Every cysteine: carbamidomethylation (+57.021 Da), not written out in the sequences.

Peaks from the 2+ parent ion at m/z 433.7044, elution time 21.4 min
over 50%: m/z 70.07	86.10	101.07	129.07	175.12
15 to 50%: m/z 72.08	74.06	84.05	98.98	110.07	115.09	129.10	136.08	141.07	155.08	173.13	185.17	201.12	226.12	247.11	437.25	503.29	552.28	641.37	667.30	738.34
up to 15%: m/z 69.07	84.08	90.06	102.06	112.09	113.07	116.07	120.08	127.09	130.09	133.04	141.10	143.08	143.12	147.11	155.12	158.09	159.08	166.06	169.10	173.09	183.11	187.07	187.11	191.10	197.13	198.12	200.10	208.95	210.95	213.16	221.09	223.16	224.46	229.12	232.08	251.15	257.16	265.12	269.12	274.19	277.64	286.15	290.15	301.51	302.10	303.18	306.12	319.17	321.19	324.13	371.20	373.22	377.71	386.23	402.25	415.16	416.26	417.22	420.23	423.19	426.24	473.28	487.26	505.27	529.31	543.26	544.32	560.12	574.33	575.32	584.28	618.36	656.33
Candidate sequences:
  GAADDYVR [99%]
Formula: C36H55N11O14 | Calculated monoisotopic mass: 865.3930 Da | Precursor mass error: +1.4 ppm | Explained intensity: 34% | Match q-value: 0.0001 | Protein: NAD(P)H-binding protein (OGH68_21605, A0ABY6I9W7) | Position in protein: 134-141 | Species: Streptomyces peucetius | Order not fixed by the main ion series: G1-A2
Identified fragments:
immonium V 72.08
a2 101.07
immonium R-NH3 112.09
b2 129.07
immonium Y 136.08
y1-NH3 158.09
y1 175.12
b3 200.10
y2-NH3 257.16
y2 274.19
ADD internal 302.10
y3-NH3 420.23
y3 437.25
y4 552.28
y5 667.30
y6 738.34

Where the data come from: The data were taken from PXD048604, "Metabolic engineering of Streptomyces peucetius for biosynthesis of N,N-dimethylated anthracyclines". The sample was prepared from Streptomyces peucetius subsp. caesius. Digestion enzyme: trypsin. The fragmentation method was HCD, and the measurements were made on Q Exactive HF.